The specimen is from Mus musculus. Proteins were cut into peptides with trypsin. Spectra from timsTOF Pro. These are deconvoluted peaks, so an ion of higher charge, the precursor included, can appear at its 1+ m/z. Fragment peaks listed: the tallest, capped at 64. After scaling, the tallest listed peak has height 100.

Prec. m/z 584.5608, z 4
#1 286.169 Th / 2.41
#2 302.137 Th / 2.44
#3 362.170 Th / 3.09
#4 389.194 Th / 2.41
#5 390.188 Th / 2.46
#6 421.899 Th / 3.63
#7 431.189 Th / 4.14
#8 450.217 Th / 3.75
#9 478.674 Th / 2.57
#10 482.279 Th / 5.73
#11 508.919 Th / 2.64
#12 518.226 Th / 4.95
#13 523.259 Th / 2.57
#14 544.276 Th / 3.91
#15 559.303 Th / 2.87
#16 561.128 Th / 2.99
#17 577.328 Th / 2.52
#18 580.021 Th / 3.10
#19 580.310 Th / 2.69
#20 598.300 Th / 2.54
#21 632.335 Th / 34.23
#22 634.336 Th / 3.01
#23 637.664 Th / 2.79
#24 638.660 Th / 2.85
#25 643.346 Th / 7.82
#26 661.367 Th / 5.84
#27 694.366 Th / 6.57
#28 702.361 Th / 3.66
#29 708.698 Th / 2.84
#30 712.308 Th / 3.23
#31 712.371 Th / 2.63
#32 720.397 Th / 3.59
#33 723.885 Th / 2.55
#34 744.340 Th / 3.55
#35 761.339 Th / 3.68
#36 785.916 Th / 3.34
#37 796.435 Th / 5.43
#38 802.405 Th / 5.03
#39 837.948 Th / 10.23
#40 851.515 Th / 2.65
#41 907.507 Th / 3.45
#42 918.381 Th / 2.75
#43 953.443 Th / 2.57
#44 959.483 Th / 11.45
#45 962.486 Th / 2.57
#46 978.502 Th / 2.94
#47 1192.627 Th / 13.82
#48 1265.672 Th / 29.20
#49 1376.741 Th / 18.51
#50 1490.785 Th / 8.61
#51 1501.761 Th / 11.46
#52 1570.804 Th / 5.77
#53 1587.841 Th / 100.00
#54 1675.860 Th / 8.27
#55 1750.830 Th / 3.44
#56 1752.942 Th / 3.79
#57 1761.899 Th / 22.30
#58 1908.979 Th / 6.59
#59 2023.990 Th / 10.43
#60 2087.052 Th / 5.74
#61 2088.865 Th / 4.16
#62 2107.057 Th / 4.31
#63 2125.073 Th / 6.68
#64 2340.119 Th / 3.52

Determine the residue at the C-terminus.
Arginine [R].

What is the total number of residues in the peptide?
20 residues long.

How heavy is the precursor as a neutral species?
Neutral mass: 2334.214 Da; formula: (m/z − 1.00728) × 4.

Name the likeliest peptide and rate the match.
#1 VIVDFSSPNIAK[+86.0368]EMHVGHLR (0.90)

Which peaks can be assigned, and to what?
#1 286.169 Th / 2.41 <?>
#2 302.137 Th / 2.44 <?>
#3 362.170 Th / 3.09 <int(VDF)>
#4 389.194 Th / 2.41 <?>
#5 390.188 Th / 2.46 <?>
#6 421.899 Th / 3.63 <y10+++>
#7 431.189 Th / 4.14 <?>
#8 450.217 Th / 3.75 <?>
#9 478.674 Th / 2.57 <?>
#10 482.279 Th / 5.73 <y4+>
#11 508.919 Th / 2.64 <?>
#12 518.226 Th / 4.95 <?>
#13 523.259 Th / 2.57 <?>
#14 544.276 Th / 3.91 <?>
#15 559.303 Th / 2.87 <?>
#16 561.128 Th / 2.99 <?>
#17 577.328 Th / 2.52 <?>
#18 580.021 Th / 3.10 <?>
#19 580.310 Th / 2.69 <precursor-NH3++++>
#20 598.300 Th / 2.54 <?>
#21 632.335 Th / 34.23 <y10++>
#22 634.336 Th / 3.01 <?>
#23 637.664 Th / 2.79 <b17+++>
#24 638.660 Th / 2.85 <?>
#25 643.346 Th / 7.82 <b6-H2O+>
#26 661.367 Th / 5.84 <b6+>
#27 694.366 Th / 6.57 <?>
#28 702.361 Th / 3.66 <?>
#29 708.698 Th / 2.84 <?>
#30 712.308 Th / 3.23 <?>
#31 712.371 Th / 2.63 <?>
#32 720.397 Th / 3.59 <?>
#33 723.885 Th / 2.55 <?>
#34 744.340 Th / 3.55 <?>
#35 761.339 Th / 3.68 <?>
#36 785.916 Th / 3.34 <y13-NH3++>
#37 796.435 Th / 5.43 <?>
#38 802.405 Th / 5.03 <?>
#39 837.948 Th / 10.23 <y14++>
#40 851.515 Th / 2.65 <?>
#41 907.507 Th / 3.45 <?>
#42 918.381 Th / 2.75 <?>
#43 953.443 Th / 2.57 <?>
#44 959.483 Th / 11.45 <b9+>
#45 962.486 Th / 2.57 <?>
#46 978.502 Th / 2.94 <y8+>
#47 1192.627 Th / 13.82 <y9+>
#48 1265.672 Th / 29.20 <?>
#49 1376.741 Th / 18.51 <y11+>
#50 1490.785 Th / 8.61 <y12+>
#51 1501.761 Th / 11.46 <?>
#52 1570.804 Th / 5.77 <y13-NH3+>
#53 1587.841 Th / 100.00 <y13+>
#54 1675.860 Th / 8.27 <?>
#55 1750.830 Th / 3.44 <?>
#56 1752.942 Th / 3.79 <?>
#57 1761.899 Th / 22.30 <y15+>
#58 1908.979 Th / 6.59 <y16+>
#59 2023.990 Th / 10.43 <y17+>
#60 2087.052 Th / 5.74 <?>
#61 2088.865 Th / 4.16 <?>
#62 2107.057 Th / 4.31 <?>
#63 2125.073 Th / 6.68 <?>
#64 2340.119 Th / 3.52 <?>

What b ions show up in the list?
b6, b9 and b17.